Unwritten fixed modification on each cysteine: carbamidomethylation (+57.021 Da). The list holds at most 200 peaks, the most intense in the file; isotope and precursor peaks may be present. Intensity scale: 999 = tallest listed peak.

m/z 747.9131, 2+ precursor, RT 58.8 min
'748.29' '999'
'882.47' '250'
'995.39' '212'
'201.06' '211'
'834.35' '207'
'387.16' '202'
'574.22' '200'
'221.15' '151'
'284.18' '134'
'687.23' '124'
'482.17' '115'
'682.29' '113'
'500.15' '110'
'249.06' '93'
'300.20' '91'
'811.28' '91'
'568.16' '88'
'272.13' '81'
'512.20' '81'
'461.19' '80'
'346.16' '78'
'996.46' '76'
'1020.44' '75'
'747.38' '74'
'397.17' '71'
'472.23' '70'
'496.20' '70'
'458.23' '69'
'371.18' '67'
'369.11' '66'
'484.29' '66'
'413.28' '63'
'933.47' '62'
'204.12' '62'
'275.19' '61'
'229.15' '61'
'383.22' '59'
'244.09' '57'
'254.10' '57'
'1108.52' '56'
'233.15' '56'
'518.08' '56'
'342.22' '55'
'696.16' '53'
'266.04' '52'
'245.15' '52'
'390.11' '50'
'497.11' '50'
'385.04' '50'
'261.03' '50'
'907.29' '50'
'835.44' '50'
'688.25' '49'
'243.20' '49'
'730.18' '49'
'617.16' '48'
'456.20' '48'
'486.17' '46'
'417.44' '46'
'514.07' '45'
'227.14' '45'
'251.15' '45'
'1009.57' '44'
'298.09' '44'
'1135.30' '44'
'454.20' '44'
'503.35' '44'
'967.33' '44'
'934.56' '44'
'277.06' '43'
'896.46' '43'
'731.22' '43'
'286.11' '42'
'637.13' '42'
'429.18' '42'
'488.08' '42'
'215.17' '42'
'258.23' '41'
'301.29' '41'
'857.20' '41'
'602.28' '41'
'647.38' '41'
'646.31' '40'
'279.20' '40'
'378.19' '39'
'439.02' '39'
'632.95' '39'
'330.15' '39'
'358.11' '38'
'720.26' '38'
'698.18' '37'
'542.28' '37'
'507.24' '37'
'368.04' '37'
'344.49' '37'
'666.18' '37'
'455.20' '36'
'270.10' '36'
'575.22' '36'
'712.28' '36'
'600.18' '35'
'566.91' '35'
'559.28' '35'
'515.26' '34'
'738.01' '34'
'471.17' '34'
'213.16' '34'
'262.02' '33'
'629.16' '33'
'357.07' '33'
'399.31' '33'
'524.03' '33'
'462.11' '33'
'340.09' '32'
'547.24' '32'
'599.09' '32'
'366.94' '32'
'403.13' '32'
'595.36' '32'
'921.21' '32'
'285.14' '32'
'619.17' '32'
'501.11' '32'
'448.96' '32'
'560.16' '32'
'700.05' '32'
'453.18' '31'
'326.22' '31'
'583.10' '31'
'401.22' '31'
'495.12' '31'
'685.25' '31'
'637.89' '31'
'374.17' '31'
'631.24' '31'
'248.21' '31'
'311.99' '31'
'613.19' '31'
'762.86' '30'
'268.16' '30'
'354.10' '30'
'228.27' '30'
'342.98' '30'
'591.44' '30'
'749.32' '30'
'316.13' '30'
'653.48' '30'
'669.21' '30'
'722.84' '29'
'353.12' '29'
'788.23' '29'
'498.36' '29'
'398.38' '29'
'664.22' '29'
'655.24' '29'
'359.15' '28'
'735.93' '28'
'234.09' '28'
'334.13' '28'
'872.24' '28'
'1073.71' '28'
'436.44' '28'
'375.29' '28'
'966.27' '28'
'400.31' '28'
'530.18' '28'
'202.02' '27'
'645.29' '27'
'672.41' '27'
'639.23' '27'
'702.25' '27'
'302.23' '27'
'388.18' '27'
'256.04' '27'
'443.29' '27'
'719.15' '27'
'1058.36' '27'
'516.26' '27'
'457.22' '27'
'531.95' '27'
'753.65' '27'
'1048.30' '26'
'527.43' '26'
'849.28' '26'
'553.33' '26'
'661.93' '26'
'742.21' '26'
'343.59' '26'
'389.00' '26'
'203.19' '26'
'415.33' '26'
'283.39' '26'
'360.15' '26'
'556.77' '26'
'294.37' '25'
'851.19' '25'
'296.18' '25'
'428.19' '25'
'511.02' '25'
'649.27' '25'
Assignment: TVADIIAEGLDIHK (confidence 99%)
Formula: C66H111N17O22; Calculated monoisotopic mass: 1493.8090 Da; Bonds covered: 10 of 13; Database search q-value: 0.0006; Source protein: Oligopeptide transport ATP-binding protein OppF (oppF, P24137); Position in protein: 105-118; Organism: Bacillus subtilis; Termini: one end was not made by the enzyme; Order taken from the database: T1-V2, G9-L10, H13-K14
Peak labels: 284.18 (y2) | 397.17 (y3) | 512.20 (y4) | 682.29 (y6) | 811.28 (y7) | 882.47 (y8) | 995.39 (y9) | 1108.52 (y10) | 201.06 (b2) | 272.13 (b3) | 387.16 (b4) | 500.15 (b5) | 613.19 (b6) | 266.04 (y2-H2O) | 254.10 (b3-H2O) | 369.11 (b4-H2O) | 482.17 (b5-H2O) | 244.09 (a3) | 472.23 (a5) | 388.18 (b4 iso1) | 501.11 (b5 iso1) | 996.46 (y9 iso1)

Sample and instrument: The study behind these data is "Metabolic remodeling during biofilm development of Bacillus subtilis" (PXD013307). Species sampled: Bacillus subtilis subsp. subtilis NCIB 3610 = ATCC 6051 = DSM 10. Recorded for this sample: strain: NCIB 3610; material: pellicle biofilm cells; time: 28 h. Digestion protease: trypsin. Which fragmentation method? HCD. The fragment scans are low resolution (about ±0.5 m/z).